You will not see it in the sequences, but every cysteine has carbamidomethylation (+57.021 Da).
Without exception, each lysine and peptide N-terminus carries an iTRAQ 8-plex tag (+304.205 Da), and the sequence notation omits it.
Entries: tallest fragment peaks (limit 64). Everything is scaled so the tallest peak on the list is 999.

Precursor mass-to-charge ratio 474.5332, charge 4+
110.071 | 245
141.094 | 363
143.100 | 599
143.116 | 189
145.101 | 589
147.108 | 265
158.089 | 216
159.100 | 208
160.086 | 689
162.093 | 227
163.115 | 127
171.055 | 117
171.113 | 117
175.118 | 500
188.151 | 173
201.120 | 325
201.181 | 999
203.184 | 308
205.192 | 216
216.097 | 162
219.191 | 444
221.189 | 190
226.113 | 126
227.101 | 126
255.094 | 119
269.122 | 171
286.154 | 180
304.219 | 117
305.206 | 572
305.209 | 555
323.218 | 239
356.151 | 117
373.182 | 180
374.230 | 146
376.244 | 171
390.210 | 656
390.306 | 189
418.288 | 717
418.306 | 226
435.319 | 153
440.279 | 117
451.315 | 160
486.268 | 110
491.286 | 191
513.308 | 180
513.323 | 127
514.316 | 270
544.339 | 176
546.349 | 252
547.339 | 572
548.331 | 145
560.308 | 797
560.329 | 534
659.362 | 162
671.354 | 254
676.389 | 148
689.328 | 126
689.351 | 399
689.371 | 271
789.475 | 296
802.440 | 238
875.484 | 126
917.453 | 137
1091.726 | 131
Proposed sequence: LQKDLEGLSQR
Confidence in the match: 99%
Formula: C68[13C]14H143N23[15N]2O25
Theoretical neutral mass: 1894.1097 Da
Precursor error: -3.2 ppm
Cleavages seen: 8 of 10
Measured neutral mass: 1894.104 Da
Residues whose order the peaks leave open: G7-L8, S9-Q10
Fragment assignments: 158.089 is y(1)-NH3 | 175.118 is y(1) | 286.154 is y(2)-NH3 | 305.209 is intact tag | 373.182 is y(3)-NH3 | 390.210 is y(3) | 390.306 is a(1) | 418.288 is b(1) | 486.268 is y(4)-NH3 | 546.349 is b(2) | 547.339 is b(4) 2+ | 560.308 is y(5) | 671.354 is y(6)-H2O | 676.389 is QKD internal | 689.351 is y(6) | 789.475 is QKDL internal | 802.440 is y(7) | 917.453 is y(8)

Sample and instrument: Organism: Mus musculus. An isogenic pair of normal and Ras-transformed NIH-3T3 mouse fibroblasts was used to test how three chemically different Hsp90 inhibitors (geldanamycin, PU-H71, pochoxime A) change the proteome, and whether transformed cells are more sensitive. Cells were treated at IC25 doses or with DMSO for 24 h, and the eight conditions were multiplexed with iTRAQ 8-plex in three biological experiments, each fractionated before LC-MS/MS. Experimental condition: material: cultured fibroblast cells; time: 24 h treatment; medium: DMEM with 10% fetal bovine serum; mixed in run: normal NIH-3T3 and Ras-transformed NIH-3T3 cells treated with vehicle (DMSO), geldanamycin, PU-H71 or pochoxime A. Digestion was done with trypsin. Instrument of acquisition: TripleTOF 5600.